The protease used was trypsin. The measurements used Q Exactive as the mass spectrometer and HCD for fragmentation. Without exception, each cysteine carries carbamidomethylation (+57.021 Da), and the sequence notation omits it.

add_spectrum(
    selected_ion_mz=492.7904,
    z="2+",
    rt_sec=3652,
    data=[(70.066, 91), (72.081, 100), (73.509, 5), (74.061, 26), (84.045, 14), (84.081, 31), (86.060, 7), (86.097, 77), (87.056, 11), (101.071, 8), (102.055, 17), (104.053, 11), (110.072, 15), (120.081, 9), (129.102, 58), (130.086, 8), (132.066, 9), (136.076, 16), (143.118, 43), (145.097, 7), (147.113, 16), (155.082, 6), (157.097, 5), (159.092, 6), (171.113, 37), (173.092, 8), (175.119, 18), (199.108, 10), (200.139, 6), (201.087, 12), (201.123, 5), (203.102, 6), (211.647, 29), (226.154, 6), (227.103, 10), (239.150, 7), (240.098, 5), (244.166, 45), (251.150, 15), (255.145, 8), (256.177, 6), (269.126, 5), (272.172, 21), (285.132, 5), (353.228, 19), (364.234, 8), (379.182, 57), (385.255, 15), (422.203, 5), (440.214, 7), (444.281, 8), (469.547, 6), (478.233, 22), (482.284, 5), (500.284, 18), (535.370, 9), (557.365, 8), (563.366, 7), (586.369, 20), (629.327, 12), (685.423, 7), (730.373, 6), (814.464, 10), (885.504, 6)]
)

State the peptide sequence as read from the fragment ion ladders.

The precursor at m/z 492.7904 with charge 2+ has a neutral mass of 983.566 Da.

For the y series, read from the C-terminus and start from water plus a proton (19.018):
y1 147.113: +128.095 = K
y2 244.166: +97.053 = P
y4 444.281: +200.115 = a gap that may be L/I + S, or T + V (this step gives no order)
y5 557.365: +113.084 = L/I
y6 685.423: +128.058 = Q
y7 814.464: +129.041 = E
y8 885.504: +71.040 = A
Remainder from the last y ion to MH+: 99.07 = V

What the steps support is VAEQL<200.115>PK; they leave the rest open. Leu and Ile weigh the same, so both are written L.

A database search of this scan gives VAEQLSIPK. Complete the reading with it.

200.115: SI, 200.116 by calculation
Total: 983.565 Da calculated, 983.566 Da from the precursor.

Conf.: confident, 99%
Ions assigned: 70.066 -> immonium P; 72.081 -> immonium V; 84.045 -> immonium E-H2O; 84.081 -> immonium K-NH3; 86.097 -> immonium L/I; 101.071 -> immonium Q; 102.055 -> immonium E; 129.102 -> y1-H2O; 130.086 -> y1-NH3; 143.118 -> a2; 147.113 -> y1; 171.113 -> b2; 173.092 -> int AE-CO; 201.087 -> int AE; 201.123 -> int LS; 226.154 -> y2-H2O; 244.166 -> y2; 444.281 -> y4; 557.365 -> y5; 685.423 -> y6; 814.464 -> y7; 885.504 -> y8